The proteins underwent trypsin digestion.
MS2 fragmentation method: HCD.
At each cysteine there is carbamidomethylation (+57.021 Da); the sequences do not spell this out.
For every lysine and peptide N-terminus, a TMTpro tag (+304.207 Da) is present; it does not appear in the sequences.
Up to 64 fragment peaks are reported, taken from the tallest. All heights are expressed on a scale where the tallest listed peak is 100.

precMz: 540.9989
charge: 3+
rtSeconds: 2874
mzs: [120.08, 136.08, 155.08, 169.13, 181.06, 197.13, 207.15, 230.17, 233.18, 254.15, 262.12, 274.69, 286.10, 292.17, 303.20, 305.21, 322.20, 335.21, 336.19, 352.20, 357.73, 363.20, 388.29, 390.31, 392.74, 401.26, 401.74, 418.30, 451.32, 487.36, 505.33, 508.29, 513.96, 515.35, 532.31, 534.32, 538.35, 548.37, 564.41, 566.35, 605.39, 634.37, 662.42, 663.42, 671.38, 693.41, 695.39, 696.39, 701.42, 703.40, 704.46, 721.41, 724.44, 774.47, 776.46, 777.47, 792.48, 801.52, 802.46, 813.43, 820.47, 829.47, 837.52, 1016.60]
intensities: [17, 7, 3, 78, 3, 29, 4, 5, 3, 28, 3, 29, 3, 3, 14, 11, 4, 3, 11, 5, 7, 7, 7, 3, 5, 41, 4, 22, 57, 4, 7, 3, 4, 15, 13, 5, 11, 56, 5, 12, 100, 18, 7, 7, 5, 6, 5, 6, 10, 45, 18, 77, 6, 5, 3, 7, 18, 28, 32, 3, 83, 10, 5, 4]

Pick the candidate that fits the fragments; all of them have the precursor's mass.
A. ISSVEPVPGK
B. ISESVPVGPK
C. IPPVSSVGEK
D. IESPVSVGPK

Option B. The number of matched b and y ions is 10 for A, 14 for B, 3 for C and 9 for D.

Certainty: 99%
Fragment assignments: y1 at 451.32, y2 at 548.37, y2 2+ at 274.69, y3 at 605.39, y3 2+ at 303.20, y4 at 704.46, y5 at 801.52, y5 2+ at 401.26, b1 at 418.30, b2 at 505.33, b3 at 634.37, b4 at 721.41, b5 at 820.47, b7 at 1016.60, b4-H2O at 703.40, b5-H2O at 802.46, a1 at 390.31, a4 at 693.41, a5 at 792.48, GP internal at 155.08, VP-CO internal at 169.13, VP internal at 197.13, PVG internal at 254.15, intact tag at 305.21